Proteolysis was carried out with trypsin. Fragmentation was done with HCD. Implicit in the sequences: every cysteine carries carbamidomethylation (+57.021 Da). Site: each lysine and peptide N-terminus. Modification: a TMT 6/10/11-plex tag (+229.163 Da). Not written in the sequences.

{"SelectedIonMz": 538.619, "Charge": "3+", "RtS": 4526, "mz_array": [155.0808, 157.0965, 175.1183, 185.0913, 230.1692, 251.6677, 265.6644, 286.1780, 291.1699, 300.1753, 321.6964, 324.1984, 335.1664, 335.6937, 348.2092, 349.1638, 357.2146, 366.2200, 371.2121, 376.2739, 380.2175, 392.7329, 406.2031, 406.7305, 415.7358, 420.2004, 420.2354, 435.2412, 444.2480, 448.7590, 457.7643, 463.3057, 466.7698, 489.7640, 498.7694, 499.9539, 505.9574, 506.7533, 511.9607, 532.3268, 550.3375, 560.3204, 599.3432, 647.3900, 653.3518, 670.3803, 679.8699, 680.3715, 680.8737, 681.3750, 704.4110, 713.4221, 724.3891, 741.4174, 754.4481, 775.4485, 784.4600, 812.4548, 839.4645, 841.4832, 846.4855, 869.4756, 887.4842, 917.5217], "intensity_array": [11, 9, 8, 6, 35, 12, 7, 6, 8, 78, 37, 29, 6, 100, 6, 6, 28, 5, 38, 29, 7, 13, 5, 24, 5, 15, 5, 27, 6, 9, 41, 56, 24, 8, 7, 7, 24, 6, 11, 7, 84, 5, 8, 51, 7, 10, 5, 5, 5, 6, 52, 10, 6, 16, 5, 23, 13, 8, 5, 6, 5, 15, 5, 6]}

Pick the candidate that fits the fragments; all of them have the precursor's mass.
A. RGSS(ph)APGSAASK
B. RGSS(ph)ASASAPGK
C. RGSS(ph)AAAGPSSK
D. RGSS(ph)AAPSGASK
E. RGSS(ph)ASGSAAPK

Candidate C: RGSS(ph)AAAGPSSK. Match counts for b and y ions: 6 for A, 5 for B, 12 for C, 8 for D and 5 for E.

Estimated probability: 0.95
Fragment matches: 155.0808 is internal-GP; 157.0965 is internal-PS-CO; 185.0913 is internal-PS; 230.1692 is intact tag; 265.6644 is b3++; 300.1753 is b4-H3PO4++; 324.1984 is y4++; 335.6937 is b5-H3PO4++; 349.1638 is b4++; 371.2121 is b6-H3PO4++; 376.2739 is y1; 406.7305 is b7-H3PO4++; 420.2004 is b6++; 435.2412 is b8-H3PO4++; 463.3057 is y2; 505.9574 is precursor-H3PO4+++; 532.3268 is y3-H2O; 550.3375 is y3; 599.3432 is b4-H3PO4; 647.3900 is y4; 670.3803 is b5-H3PO4; 704.4110 is y5; 741.4174 is b6-H3PO4; 775.4485 is y6; 812.4548 is b7-H3PO4; 846.4855 is y7; 869.4756 is b8-H3PO4; 917.5217 is y8